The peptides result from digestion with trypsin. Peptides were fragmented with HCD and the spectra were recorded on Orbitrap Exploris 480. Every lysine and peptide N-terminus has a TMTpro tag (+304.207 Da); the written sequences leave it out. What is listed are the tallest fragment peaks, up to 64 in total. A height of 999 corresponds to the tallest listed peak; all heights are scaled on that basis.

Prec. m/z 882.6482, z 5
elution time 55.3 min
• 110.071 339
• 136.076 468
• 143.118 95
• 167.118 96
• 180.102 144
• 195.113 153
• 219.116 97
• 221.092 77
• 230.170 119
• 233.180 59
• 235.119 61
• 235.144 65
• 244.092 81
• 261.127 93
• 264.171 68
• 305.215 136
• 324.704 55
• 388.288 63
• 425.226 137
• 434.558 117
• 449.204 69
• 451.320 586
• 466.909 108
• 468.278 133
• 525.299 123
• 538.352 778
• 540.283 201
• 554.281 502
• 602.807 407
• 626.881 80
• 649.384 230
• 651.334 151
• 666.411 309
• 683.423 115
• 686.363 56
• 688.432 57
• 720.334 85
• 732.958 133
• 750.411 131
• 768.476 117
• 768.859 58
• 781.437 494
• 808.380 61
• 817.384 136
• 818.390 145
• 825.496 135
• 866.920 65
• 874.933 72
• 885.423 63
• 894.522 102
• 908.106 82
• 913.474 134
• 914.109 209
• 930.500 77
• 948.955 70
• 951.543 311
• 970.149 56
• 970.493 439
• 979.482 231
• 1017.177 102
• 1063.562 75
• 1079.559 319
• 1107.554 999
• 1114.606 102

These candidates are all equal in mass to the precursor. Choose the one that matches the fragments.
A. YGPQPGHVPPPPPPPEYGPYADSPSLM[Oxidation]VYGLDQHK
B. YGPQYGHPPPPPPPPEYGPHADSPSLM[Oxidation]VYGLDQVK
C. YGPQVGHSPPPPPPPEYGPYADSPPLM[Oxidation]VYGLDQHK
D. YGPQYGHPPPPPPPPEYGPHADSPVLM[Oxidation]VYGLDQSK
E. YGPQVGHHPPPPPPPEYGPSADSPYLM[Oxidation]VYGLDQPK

The answer is D.

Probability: 99%
Fragment annotation:
110.071 → imm(H)
136.076 → imm(Y)
167.118 → PP-CO internal
195.113 → PP internal
221.092 → YG internal
235.119 → HP internal
244.092 → DQ internal
261.127 → LM[Oxidation] internal
305.215 → tag ion
324.704 → y_3-H2O²⁺
449.204 → YGLD internal
451.320 → y_1
468.278 → b_1
525.299 → b_2
538.352 → y_2
554.281 → b_7²⁺
602.807 → b_8²⁺
649.384 → y_3-NH3
651.334 → b_9²⁺
666.411 → y_3
750.411 → b_4
781.437 → y_4
894.522 → y_5
913.474 → b_5
914.109 → b_23³⁺
951.543 → y_6
970.493 → b_6
979.482 → b_25³⁺
1017.177 → b_26³⁺
1079.559 → a_7
1107.554 → b_7
1114.606 → y_7